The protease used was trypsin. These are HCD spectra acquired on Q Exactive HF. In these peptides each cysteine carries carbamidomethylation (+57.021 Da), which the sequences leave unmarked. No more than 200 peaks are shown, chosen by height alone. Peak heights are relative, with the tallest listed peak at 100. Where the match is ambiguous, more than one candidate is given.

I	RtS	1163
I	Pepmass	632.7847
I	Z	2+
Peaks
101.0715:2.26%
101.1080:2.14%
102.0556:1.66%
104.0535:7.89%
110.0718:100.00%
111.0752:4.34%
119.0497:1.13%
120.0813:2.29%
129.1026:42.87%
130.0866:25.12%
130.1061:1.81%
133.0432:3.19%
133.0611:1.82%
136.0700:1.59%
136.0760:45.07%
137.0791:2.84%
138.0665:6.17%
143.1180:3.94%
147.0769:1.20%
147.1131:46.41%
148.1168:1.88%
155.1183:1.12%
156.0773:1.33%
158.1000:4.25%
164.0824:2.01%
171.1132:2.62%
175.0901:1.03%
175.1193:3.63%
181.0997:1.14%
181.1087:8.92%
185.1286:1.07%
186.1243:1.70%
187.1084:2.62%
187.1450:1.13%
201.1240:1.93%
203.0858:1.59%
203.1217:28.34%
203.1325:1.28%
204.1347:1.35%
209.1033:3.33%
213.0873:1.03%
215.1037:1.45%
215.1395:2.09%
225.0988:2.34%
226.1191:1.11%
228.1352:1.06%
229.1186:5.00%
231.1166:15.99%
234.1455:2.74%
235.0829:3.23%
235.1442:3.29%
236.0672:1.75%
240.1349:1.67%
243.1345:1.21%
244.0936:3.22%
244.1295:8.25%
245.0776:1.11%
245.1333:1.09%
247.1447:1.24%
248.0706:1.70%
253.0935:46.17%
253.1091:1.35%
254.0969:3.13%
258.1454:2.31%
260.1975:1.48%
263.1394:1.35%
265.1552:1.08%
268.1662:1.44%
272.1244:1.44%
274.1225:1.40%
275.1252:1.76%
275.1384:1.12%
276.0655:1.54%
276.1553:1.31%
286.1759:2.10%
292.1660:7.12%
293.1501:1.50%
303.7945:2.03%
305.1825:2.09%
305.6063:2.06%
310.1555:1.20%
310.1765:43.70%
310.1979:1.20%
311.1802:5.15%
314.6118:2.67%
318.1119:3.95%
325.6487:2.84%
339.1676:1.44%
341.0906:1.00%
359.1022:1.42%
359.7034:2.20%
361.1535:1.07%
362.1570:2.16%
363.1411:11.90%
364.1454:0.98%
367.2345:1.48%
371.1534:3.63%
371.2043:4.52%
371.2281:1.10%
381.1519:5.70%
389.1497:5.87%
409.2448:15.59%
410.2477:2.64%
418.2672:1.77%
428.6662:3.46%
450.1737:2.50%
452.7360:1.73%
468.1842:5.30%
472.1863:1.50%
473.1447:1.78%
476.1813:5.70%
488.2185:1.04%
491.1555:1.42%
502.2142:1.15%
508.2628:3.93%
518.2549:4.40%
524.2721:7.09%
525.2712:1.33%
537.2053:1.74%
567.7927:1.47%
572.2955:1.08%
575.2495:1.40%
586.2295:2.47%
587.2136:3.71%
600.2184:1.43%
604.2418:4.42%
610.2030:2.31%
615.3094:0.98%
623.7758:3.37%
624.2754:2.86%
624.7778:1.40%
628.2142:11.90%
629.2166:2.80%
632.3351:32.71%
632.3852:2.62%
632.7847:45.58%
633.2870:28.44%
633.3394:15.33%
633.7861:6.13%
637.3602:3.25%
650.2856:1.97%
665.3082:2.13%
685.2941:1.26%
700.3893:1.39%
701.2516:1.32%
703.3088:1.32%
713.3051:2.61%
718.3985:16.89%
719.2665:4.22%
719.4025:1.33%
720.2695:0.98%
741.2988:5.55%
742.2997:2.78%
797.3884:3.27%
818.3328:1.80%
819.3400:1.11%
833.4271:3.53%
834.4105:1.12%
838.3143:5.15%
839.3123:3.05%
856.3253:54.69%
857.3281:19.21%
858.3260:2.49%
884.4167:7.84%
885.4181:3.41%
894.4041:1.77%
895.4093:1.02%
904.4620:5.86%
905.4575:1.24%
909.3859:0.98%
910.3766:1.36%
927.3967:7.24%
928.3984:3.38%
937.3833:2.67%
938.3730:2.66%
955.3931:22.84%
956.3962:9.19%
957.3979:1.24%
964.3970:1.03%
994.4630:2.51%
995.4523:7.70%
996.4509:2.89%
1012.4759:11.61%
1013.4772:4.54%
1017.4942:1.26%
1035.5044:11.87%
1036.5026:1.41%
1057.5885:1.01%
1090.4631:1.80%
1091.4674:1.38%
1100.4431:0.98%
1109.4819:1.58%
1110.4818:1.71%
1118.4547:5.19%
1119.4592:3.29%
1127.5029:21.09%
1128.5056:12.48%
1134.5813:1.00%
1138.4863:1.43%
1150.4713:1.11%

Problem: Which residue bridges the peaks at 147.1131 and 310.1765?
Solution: The two peaks differ by 163.0634; this matches tyrosine (Y), residue mass 163.0633.

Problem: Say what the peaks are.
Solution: 147.1131 y1; 310.1765 y2; 409.2448 y3; 524.2721 y4; 637.3602 y5; 797.3884 y6; 884.4167 y7; 1012.4759 y8; 1127.5029 y9; 253.0935 b2; 381.1519 b3; 468.1842 b4; 628.2142 b5; 314.6118 b5 2+; 741.2988 b6; 371.1534 b6 2+; 856.3253 b7; 428.6662 b7 2+; 955.3931 b8; 1118.4547 b9; 129.1026 y1-H2O; 130.0866 y1-NH3; 292.1660 y2-H2O; 293.1501 y2-NH3; 994.4630 y8-H2O; 995.4523 y8-NH3; 1110.4818 y9-NH3; 235.0829 b2-H2O; 363.1411 b3-H2O; 450.1737 b4-H2O; 610.2030 b5-H2O; 305.6063 b5-H2O 2+; 838.3143 b7-H2O; 937.3833 b8-H2O; 938.3730 b8-NH3; 1100.4431 b9-H2O; 225.0988 a2; 600.2184 a5; 713.3051 a6; 927.3967 a8; 1090.4631 a9; 623.7758 precursor-H2O 2+; 632.7847 precursor 2+; 187.1084 int DV-CO; 201.1240 int LD-CO; 215.1037 int DV; 229.1186 int LD; 235.1442 int VY-CO; 244.0936 int DQ; 248.0706 int SC; 263.1394 int VY; 274.1225 int CL; 361.1535 int SCL; 389.1497 int CLD; 476.1813 int SCLD; 488.2185 int CLDV; 491.1555 int DQSC; 101.0715 immonium Q; 101.1080 immonium K; 110.0718 immonium H; 133.0432 immonium C(cam); 136.0760 immonium Y; 111.0752 immonium H M+1; 130.1061 y1-H2O M+1; 137.0791 immonium Y M+1; 148.1168 y1 M+1; 254.0969 b2 M+1; 311.1802 y2 M+1; 364.1454 b3-H2O M+1; 410.2477 y3 M+1; 525.2712 y4 M+1; 624.2754 precursor-H2O 2+ M+1; 624.7778 precursor-H2O 2+ M+2; 629.2166 b5 M+1; 633.2870 precursor 2+ M+1; 633.7861 precursor 2+ M+2; 742.2997 b6 M+1; 839.3123 b7-H2O M+1; 857.3281 b7 M+1; 858.3260 b7 M+2; 885.4181 y7 M+1; 928.3984 a8 M+1; 956.3962 b8 M+1; 957.3979 b8 M+2; 996.4509 y8-NH3 M+1; 1013.4772 y8 M+1; 1091.4674 a9 M+1; 1119.4592 b9 M+1; 1128.5056 y9 M+1

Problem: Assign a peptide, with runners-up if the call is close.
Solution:
1) HDQSCLDVYK: 0.99

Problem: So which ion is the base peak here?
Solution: Peak m/z 110.0718 -> immonium H: the immonium ion of histidine.

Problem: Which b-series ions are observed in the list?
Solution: b2, b3, b4, b5, b6, b7, b8 and b9.